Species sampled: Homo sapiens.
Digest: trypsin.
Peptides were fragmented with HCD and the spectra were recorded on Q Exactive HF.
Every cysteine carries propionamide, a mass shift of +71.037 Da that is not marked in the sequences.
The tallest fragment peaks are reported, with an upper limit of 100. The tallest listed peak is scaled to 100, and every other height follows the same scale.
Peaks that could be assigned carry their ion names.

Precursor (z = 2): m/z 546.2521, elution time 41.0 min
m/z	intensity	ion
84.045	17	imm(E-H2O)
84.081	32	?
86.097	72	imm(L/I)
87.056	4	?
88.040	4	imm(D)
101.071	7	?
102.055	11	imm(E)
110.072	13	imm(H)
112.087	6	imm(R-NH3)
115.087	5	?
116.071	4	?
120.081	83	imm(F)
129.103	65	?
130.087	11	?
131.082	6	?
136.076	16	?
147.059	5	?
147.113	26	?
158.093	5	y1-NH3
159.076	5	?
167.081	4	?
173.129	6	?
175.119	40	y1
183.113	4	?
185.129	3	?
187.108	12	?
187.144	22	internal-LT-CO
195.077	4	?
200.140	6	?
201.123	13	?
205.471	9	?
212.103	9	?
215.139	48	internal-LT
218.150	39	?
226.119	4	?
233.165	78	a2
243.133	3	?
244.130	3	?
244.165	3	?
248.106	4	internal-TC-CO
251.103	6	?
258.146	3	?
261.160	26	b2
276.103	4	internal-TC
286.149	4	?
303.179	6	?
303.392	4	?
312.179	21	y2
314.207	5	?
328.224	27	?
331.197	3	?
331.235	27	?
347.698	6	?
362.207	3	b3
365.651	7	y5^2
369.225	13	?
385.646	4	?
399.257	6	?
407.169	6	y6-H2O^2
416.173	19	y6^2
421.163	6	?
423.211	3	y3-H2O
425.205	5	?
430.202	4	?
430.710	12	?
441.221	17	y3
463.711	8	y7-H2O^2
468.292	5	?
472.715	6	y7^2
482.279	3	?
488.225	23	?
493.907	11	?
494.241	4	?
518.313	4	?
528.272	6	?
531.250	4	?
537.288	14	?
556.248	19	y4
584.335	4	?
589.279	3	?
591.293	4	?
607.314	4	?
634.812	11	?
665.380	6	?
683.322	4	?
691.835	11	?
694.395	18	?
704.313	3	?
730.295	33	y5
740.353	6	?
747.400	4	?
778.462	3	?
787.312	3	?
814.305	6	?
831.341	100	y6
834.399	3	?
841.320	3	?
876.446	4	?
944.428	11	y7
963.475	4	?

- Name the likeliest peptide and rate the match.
  FLTCDEHR (confident)

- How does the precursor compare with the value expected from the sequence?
  Calculated m/z 546.2506 implies an error of +2.8 ppm.

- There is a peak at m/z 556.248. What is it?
  It is y4 at m/z 556.248: the last 4 residues (DEHR), charge 1+.

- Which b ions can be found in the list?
  b2 and b3.

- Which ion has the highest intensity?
  The peak at m/z 831.341 is y6: the last 6 residues (TCDEHR), charge 1+.